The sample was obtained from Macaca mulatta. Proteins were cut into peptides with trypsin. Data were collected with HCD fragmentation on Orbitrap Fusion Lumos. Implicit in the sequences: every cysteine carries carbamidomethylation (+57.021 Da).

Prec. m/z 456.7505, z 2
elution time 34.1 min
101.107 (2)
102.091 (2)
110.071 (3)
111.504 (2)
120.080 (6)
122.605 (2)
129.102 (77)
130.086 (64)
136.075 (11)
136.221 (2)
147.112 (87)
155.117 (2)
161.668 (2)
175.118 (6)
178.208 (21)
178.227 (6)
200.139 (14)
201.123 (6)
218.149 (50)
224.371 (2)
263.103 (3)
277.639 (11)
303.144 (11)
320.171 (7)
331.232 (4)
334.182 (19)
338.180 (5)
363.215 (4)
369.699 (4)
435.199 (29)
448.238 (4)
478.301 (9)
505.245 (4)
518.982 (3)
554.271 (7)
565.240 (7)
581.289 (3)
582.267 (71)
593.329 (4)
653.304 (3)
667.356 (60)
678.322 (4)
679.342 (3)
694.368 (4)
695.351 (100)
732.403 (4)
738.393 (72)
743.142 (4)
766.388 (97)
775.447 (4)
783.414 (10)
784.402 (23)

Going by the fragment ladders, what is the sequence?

With a charge of 2+, the precursor at m/z 456.7505 amounts to 911.486 Da as a neutral molecule.

y series, C-terminal end first, starting from the mass of water plus a proton (19.018):
y1 147.112: +128.094 = K
y2 218.149: +71.037 = A
y3 331.232: +113.083 = L/I
y4 478.301: +147.069 = F
y5 593.329: +115.028 = D
From the final y ion to the full peptide (MH+): 319.16 = a gap that could be R + Y

b ladder, read from the N-terminal end, beginning with a proton (1.007):
b2 320.171: +319.164 = a gap that could be R + Y
b3 435.199: +115.028 = D
b4 582.267: +147.068 = F
b5 695.351: +113.084 = L/I
b6 766.388: +71.037 = A
Remainder from the last b ion to MH+ minus water: 128.10 = K

That gives <gap 319.164>DFLAK; these steps do not settle the rest. Leu and Ile weigh the same, so both are written L.

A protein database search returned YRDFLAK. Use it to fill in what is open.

YR weighs 319.164, for the gap of 319.164.
Peptide mass: 911.487 Da (calculated).

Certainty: 99%
Interpreted peaks: {"101.11": "imm. K", "120.08": "imm. F", "129.10": "y1-H2O", "130.09": "y1-NH3", "136.08": "imm. Y", "147.11": "y1", "200.14": "y2-H2O", "201.12": "y2-NH3", "218.15": "y2", "263.10": "int(DF)", "303.14": "b2-NH3", "320.17": "b2", "331.23": "y3", "435.20": "b3", "448.24": "prec-NH3²⁺", "478.30": "y4", "554.27": "a4", "565.24": "b4-NH3", "582.27": "b4", "593.33": "y5", "667.36": "a5", "678.32": "b5-NH3", "695.35": "b5", "732.40": "y6-NH3", "738.39": "a6", "766.39": "b6"}